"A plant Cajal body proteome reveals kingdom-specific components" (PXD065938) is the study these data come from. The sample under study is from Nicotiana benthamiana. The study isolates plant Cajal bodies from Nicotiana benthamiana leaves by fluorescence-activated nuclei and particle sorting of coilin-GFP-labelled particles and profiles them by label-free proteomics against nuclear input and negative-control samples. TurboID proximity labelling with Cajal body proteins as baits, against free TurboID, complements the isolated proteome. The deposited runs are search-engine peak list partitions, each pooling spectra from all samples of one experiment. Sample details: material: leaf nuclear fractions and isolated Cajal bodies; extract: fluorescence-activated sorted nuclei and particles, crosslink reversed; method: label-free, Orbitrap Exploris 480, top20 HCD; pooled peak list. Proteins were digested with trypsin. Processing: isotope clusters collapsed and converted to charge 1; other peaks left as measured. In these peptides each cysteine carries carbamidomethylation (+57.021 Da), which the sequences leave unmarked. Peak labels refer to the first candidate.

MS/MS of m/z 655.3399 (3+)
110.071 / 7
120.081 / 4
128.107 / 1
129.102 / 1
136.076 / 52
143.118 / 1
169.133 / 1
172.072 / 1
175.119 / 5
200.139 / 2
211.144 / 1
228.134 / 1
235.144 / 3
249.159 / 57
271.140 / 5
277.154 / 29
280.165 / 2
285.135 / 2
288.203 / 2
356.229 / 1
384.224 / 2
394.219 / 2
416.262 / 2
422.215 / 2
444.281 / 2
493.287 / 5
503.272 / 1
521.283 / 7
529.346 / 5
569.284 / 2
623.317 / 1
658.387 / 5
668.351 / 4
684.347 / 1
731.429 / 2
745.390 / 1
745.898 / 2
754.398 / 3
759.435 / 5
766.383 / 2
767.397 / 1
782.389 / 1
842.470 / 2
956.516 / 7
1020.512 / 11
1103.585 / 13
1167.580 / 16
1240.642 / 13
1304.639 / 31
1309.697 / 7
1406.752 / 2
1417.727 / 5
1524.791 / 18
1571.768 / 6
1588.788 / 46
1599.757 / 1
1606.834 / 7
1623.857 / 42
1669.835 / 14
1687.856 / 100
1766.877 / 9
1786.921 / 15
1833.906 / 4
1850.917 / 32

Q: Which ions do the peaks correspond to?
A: y14 (1687.856), a2 (249.159), Y immonium (136.076), y13 (1588.788), y14-CH4SO (1623.857), y15 (1850.917), y10 (1304.639), b2 (277.154), y13-CH4SO (1524.791), y9 (1167.580), y15-CH4SO (1786.921), y14-H2O (1669.835), y9-CH4SO (1103.585), y10-CH4SO (1240.642), y8 (1020.512), H immonium (110.071), y8-CH4SO (956.516), y13-NH3 (1571.768), y11 (1417.727), y4 (529.346), internal-VGN (271.140), y1 (175.119), y5 (658.387), y6 (759.435), y15-NH3 (1833.906), F immonium (120.081), y3 (416.262), internal-GNLH (422.215), internal-NL-CO (200.139), y12++ (766.383), y7-CH4SO (842.470), internal-VGNL (384.224), internal-HF (285.135), y2 (288.203), internal-GN (172.072), internal-NL (228.134)

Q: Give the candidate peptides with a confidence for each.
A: LYVGNLHFNM[+15.9949]TELQLR, probability 99%

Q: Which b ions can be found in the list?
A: b2.

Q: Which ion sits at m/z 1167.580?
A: The signal at m/z 1167.580 is annotated y9: the last 9 residues (FNMTELQLR), charge 1+.

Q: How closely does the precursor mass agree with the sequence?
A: The theoretical m/z is 655.3401, which gives an error of -0.4 ppm.